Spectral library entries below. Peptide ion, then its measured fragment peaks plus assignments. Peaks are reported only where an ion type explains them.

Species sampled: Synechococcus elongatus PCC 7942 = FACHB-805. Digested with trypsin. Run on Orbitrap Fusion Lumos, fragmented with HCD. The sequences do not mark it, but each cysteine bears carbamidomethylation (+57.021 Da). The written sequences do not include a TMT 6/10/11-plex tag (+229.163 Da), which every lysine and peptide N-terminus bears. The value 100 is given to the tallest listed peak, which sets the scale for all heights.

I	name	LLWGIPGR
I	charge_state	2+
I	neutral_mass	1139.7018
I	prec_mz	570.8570
Peak m/z     height       ion
230.17       100          intact tag
312.17       82           y3-NH3
699.44       75           b4
343.25       67           b1
175.12       46           y1
456.34       45           b2
329.19       42           y3
798.46       42           y7
315.26       37           a1
685.38       34           y6
812.52       33           b5
499.30       23           y5
784.53       19           a5
642.42       12           b3
357.19       11           int. LWG
112.09       11           immonium R-NH3
215.11       10           y2-NH3
155.08       10           int. PG
158.09       9            y1-NH3
428.34       7            a2
442.28       7            y4
159.09       6            immonium W
614.42       4            a3
561.86       4            precursor-H2O++
425.25       3            y4-NH3
470.28       3            int. LWGI
300.17       3            int. LW
157.11       3            y1-H2O
244.11       3            int. WG
END
Confidence: 99%

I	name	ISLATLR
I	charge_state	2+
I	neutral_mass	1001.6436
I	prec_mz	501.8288
Peak m/z     height       ion
175.12       100          y1
230.17       79           intact tag
614.41       56           b4
715.45       53           b5
660.40       43           y6
543.37       34           b3
315.26       31           a1
343.25       28           b1
158.09       21           y1-NH3
430.29       21           b2
112.09       19           immonium R-NH3
271.18       19           y2-NH3
697.44       19           b5-H2O
187.14       10           int. TL-CO
492.82       10           precursor-H2O++
372.22       9            y3-NH3
288.20       8            y2
215.14       8            int. TL
515.38       7            a3
460.29       7            y4
687.46       7            a5
828.53       6            b6
573.37       5            y5
272.16       5            int. SLA
389.25       4            y3
201.12       4            int. SL
800.55       4            a6
810.53       4            b6-H2O
586.41       3            a4
443.26       3            y4-NH3
373.21       3            int. SLAT
157.11       3            y1-H2O
END
Confidence: 99%

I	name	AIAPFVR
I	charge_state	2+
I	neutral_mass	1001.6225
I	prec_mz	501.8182
Peak m/z     height       ion
230.17       100          intact tag
175.12       61           y1
485.33       52           b3
414.29       36           b2
729.45       29           b5
301.21       17           b1
112.09       14           immonium R-NH3
158.09       13           y1-NH3
701.45       11           a5
273.21       11           a1
702.43       11           y6
518.31       10           y4
257.16       10           y2-NH3
589.34       9            y5
386.30       9            a2
457.33       6            a3
828.51       6            b6
582.38       4            b4
829.53       4            b6 iso1
344.20       4            int. PFV
157.11       4            y1-H2O
END
Confidence: 99%

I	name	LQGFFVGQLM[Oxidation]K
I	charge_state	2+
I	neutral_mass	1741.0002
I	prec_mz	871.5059
Peak m/z     height       ion
839.51       100          precursor-CH4SO++
230.17       60           intact tag
343.25       24           b1
757.48       17           y5-CH4SO
822.47       16           b5
315.26       15           a1
376.28       15           y1
471.31       13           b2
921.54       12           b6
675.40       12           b4
459.31       11           y2-CH4SO
647.41       10           a4
1106.62      9            b8
528.33       7            b3
978.56       7            b7
1003.61      6            y7-CH4SO
856.54       6            y6-CH4SO
1207.70      6            y9-CH4SO
572.40       6            y3-CH4SO
794.48       6            a5
1335.76      6            y10-CH4SO
893.54       5            a6
1219.70      5            b9
821.47       4            y5
1078.63      4            a8
1191.71      3            a9
120.08       3            immonium F
443.32       3            a2
1150.68      3            y8-CH4SO
700.45       3            y4-CH4SO
863.00       2            precursor-NH3++
920.54       2            y6
1079.61      2            a8 iso1
1302.74      2            b10-CH4SO
END
Confidence: 99%